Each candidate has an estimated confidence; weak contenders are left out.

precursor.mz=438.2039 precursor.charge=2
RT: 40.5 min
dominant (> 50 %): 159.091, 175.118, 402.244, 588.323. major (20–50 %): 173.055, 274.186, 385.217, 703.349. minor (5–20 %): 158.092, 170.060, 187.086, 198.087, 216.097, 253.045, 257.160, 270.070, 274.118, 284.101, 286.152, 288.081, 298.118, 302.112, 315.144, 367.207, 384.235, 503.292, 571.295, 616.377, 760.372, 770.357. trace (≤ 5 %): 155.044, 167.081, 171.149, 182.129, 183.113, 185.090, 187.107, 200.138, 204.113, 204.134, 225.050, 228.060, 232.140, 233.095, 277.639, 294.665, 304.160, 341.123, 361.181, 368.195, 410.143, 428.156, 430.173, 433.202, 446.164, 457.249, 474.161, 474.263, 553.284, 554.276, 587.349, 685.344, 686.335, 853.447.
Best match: DGDWQVR
Chance of being right: 99%
Could also be: none found
PTMs: none
Chemical formula: C37H54N12O13
Calculated mass: 874.3933 Da
Precursor error: -0.1 ppm
Matched intensity: 77%
Backbone bonds with an ion: 6 of 6
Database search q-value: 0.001
Observed mass: 874.393 Da
Ion assignments: 588.323 is y4+, 402.244 is y3+, 159.091 is immonium W, 175.118 is y1+, 274.186 is y2+, 173.055 is b2+, 703.349 is y5+, 385.217 is y3-NH3+, 288.081 is b3+, 274.118 is internal DW-CO, 158.092 is y1-NH3+, 384.235 is y3-H2O+, 571.295 is y4-NH3+, 315.144 is internal WQ, 760.372 is y6+, 302.112 is internal DW, 286.152 is y4-NH3++, 257.160 is y2-NH3+, 270.070 is b3-H2O+, 474.161 is b4+, 294.665 is y4++, 446.164 is a4+, 430.173 is internal DWQ, 155.044 is b2-H2O+, 685.344 is y5-H2O+

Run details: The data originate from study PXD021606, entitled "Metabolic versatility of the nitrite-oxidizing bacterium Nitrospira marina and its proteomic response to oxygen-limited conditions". Sampled organism(s): Nitrospira marina Nb-295. Sample details: strain: Nb-295; material: cells. The proteins were cleaved with trypsin. The spectra were recorded on Q Exactive.